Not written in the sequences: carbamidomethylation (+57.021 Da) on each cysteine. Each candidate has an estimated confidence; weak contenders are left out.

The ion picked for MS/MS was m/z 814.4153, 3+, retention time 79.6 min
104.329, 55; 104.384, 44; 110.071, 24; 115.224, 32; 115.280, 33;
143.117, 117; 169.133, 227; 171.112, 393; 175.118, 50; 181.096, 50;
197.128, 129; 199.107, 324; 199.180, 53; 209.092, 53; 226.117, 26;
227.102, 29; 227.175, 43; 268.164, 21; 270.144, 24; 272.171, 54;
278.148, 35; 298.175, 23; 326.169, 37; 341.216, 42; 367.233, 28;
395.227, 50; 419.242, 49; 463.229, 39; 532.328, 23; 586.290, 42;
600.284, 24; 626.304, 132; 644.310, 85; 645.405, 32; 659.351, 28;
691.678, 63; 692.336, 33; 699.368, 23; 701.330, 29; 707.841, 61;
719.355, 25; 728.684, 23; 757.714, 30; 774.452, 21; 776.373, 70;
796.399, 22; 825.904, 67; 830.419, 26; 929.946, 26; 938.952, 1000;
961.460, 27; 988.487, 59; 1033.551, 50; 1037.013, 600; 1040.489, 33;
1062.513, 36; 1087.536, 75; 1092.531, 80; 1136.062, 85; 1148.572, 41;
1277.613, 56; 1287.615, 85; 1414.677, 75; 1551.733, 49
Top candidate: VAPTPVPEVHHEDMQELIMIR (prob. 0.99)
Modifications: none | Formula: C107H173N29O32S2 | Mass error: -0.1 ppm | Bonds covered: 16 of 20 | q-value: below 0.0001 | Order not shown by the fragments: V1-A2, P7-E8, M14-Q15, M19-I20
Marked peaks:
* 110.071 = Imm-H
* 143.117 = a2
* 169.133 = int. PV-CO
* 171.112 = b2
* 175.118 = y1
* 181.096 = int. PT-H2O
* 197.128 = int. PV
* 199.107 = int. PT
* 209.092 = int. PE-H2O
* 227.102 = int. PE
* 268.164 = b3
* 270.144 = int. APT
* 298.175 = int. TPV
* 326.169 = int. VPE
* 395.227 = int. PTPV
* 419.242 = y3
* 463.229 = int. PEVH
* 532.328 = y4
* 600.284 = int. PEVHH
* 645.405 = y5
* 659.351 = int. PVPEVH
* 707.841 = y11^2+
* 757.714 = y19^3+
* 774.452 = y6
* 776.373 = y12^2+
* 825.904 = y13^2+
* 929.946 = y15-H2O^2+
* 938.952 = y15^2+
* 988.487 = y16^2+
* 1033.551 = y8
* 1037.013 = y17^2+
* 1087.536 = y18^2+
* 1136.062 = y19^2+
* 1148.572 = y9
* 1277.613 = y10
* 1414.677 = y11
* 1551.733 = y12
Further peaks fit a co-eluting peptide: LINPQTMMLGQEPR [z=2] - b2 227.175, y2 272.171, b3 341.216, y5 586.290, y7 830.419, y8 961.460, y11 1287.615

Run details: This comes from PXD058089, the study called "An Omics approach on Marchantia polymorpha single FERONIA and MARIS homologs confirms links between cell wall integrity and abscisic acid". Sample from Marchantia polymorpha. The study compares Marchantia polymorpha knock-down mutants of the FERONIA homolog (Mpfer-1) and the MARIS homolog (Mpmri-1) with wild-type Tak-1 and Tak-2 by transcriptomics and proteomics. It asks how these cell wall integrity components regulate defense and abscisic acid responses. Recorded for this sample: run type: fraction series; material: thallus with rhizoids; pooled conditions: Tak-1, Tak-2, Mpfer-1, Mpmri-1; extract: strong cation exchange fractionation; fraction: SCX fraction 8. The digest was prepared with trypsin. For these measurements the instrument was Q Exactive Plus and fragmentation was done by HCD.